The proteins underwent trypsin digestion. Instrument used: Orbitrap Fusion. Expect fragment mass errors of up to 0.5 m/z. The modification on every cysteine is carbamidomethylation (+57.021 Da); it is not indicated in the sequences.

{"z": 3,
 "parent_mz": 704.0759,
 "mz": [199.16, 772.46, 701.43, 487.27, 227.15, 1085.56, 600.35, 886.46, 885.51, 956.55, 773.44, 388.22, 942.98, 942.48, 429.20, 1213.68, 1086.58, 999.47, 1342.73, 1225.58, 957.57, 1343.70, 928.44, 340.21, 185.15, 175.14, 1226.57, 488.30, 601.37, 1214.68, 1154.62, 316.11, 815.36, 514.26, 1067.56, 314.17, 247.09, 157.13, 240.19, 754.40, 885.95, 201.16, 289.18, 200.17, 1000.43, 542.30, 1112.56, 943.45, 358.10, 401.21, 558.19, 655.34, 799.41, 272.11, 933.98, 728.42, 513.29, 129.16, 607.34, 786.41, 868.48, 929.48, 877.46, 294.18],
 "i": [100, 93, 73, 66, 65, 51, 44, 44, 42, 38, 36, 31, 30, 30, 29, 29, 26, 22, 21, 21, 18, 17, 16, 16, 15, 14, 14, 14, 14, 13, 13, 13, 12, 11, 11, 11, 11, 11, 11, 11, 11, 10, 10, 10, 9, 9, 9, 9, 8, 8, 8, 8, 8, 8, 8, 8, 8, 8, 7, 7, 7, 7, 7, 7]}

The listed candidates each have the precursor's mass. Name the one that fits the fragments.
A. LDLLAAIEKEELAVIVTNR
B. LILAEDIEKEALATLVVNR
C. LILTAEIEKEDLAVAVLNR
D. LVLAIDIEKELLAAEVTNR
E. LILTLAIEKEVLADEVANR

Which one? B, LILAEDIEKEALATLVVNR. Match counts for b and y ions: 7 for A, 24 for B, 9 for C, 4 for D and 9 for E.

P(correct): 99%
Annotation:
- y1-H2O, 157.13
- y1, 175.14
- a2, 199.16
- b2, 227.15
- y2-NH3, 272.11
- y2, 289.18
- b3, 340.21
- y3, 388.22
- y4, 487.27
- y4+i, 488.30
- b9²⁺, 513.29
- y5, 600.35
- y5+i, 601.37
- y11²⁺, 607.34
- b6, 655.34
- y6, 701.43
- y13²⁺, 728.42
- y7-H2O, 754.40
- y7, 772.46
- y7+i, 773.44
- y14²⁺, 786.41
- y8-NH3, 868.48
- y8, 885.51
- y16²⁺, 886.46
- y17²⁺, 942.98
- y9, 956.55
- y9+i, 957.57
- y18²⁺, 999.47
- y10-H2O, 1067.56
- y10, 1085.56
- y10+i, 1086.58
- b10, 1154.62
- y11, 1213.68
- y11+i, 1214.68
- b11, 1225.58
- b11+i, 1226.57
- y12, 1342.73
- y12+i, 1343.70